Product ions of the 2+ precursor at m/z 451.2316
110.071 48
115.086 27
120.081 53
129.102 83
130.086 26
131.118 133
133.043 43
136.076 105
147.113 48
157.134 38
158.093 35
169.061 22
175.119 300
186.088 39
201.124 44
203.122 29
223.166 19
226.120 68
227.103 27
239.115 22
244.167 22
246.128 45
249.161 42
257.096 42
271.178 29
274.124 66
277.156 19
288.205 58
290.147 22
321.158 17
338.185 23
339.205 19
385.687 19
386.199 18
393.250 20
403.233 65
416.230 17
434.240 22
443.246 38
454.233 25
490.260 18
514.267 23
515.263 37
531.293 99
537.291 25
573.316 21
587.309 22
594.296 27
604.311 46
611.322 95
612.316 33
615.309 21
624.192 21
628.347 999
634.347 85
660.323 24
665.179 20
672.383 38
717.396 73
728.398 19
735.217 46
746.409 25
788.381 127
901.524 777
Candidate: IC[+57.0215]PQLDR (almost certain, 99%)
PTMs: carbamidomethylation on C2
Formula: C37H64N12O12S
Calculated monoisotopic mass: 900.4487 Da
Matched intensity: 46%
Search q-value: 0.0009
From protein: Uncharacterized protein (g.17744, A0A1B6F1K6)
Observed mass: 900.449 Da
Annotation: immonium C(cam) (133.04), y1-NH3 (158.09), y1 (175.12), PQ internal (226.12), a2 (246.13), b2 (274.12), y2 (290.15), PQL internal (339.21), y6-H2O++ (385.69), y3 (403.23), PQLD internal (454.23), y4-NH3 (514.27), y4 (531.29), y5-NH3 (611.32), b5 (612.32), y5 (628.35), y6 (788.38)

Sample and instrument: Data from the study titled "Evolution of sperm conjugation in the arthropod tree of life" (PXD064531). Conditions of this sample: organism: Cuerna striata; material: spermatostyles (pooled from several males); extract: SDS-PAGE gel slice, in-gel tryptic digest; fraction: gel slice 3. The digestion used trypsin. Acquisition was done on Orbitrap Fusion Lumos.